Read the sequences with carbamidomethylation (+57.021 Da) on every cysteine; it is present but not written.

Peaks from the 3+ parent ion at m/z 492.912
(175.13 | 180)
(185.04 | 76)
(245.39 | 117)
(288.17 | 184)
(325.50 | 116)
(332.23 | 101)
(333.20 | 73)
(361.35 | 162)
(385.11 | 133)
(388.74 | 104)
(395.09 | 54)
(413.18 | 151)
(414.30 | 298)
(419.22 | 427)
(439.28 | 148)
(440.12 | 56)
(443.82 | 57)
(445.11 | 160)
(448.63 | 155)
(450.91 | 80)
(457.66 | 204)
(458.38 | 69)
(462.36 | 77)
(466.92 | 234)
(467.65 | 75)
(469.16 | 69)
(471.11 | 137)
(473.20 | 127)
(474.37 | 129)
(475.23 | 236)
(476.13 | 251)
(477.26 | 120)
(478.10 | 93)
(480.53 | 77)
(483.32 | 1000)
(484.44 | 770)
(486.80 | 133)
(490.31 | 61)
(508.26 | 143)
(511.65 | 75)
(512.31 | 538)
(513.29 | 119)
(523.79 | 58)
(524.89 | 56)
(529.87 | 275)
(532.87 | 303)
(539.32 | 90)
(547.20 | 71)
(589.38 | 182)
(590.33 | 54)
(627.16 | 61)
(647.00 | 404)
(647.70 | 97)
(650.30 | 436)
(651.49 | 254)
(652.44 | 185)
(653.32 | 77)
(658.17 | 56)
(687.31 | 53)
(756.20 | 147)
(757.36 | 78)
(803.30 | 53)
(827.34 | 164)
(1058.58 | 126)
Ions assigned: 175.13 y1+, 288.17 y2+, 419.22 y3+, 490.31 y4+, 650.30 y5+, 361.35 y6++, 483.32 y8++, 532.87 y9++, 589.38 y10++, 647.00 y11++, 185.04 b2+, 413.18 b4+, 512.31 b5+, 827.34 b8+, 414.30 b8++, 1058.58 b10+, 529.87 b10++, 473.20 y4-NH3+, 474.37 y8-H2O++, 523.79 y9-H2O++, 513.29 b5+ isotope
Best hit: AIDLVDEACAMIR
Certainty: near certain
Elemental formula: C61H105N17O21S2; Theoretical neutral mass: 1475.7112 Da; Bonds covered: 10 of 12; Taxon: Eubacterium limosum; Stretches of unproven order: A1-I2, D6-E7

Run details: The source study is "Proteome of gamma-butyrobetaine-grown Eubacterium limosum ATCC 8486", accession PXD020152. Sample: Eubacterium limosum. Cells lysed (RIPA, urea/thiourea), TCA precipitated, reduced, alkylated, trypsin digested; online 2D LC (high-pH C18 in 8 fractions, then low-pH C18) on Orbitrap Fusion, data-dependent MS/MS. Recorded for this sample: strain: ATCC 8486; genome: CP019962.1; material: cells; treatment: gamma-butyrobetaine as growth substrate; dose: 50 mM; medium: defined anaerobic low salt medium. The protease here was trypsin. Mass spectrometer: Orbitrap Fusion. Fragment tolerance: 0.5 m/z.